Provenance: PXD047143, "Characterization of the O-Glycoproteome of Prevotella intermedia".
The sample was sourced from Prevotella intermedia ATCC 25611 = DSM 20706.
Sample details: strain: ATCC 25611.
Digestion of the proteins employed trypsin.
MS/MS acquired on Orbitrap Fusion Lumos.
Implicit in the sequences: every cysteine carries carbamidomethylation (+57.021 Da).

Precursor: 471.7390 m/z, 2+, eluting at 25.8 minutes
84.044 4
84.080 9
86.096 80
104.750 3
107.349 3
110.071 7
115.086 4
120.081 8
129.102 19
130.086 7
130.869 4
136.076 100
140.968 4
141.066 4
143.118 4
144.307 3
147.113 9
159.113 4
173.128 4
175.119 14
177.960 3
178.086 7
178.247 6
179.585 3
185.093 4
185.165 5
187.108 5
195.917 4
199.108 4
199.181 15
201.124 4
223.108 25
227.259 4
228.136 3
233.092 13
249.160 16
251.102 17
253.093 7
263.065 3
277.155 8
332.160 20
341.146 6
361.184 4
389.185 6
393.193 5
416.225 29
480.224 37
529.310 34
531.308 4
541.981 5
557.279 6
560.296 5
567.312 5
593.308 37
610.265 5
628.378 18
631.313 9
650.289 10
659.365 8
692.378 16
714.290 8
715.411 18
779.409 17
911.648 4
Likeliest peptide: YSVLSAM[Oxidation]R [99%]
Modified residues: oxidation on M7
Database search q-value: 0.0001
Source protein: NADH-quinone oxidoreductase subunit H (nuoH, A0A0T7APS8)
Location: 158-165
Organism: Prevotella intermedia
Measured neutral mass: 941.463 Da
Residues whose order the peaks leave open: A6-M7
What each peak is: 175.119: y1 | 393.193: y3 | 480.224: y4 | 593.308: y5 | 692.378: y6 | 779.409: y7 | 251.102: b2 | 416.225: y4-CH4SO | 529.310: y5-CH4SO | 628.378: y6-CH4SO | 715.411: y7-CH4SO | 233.092: b2-H2O | 332.160: b3-H2O | 223.108: a2 | 159.113: SV-CO internal | 173.128: LS-CO internal | 187.108: SV internal | 201.124: LS internal | 86.096: Imm-L/I | 136.076: Imm-Y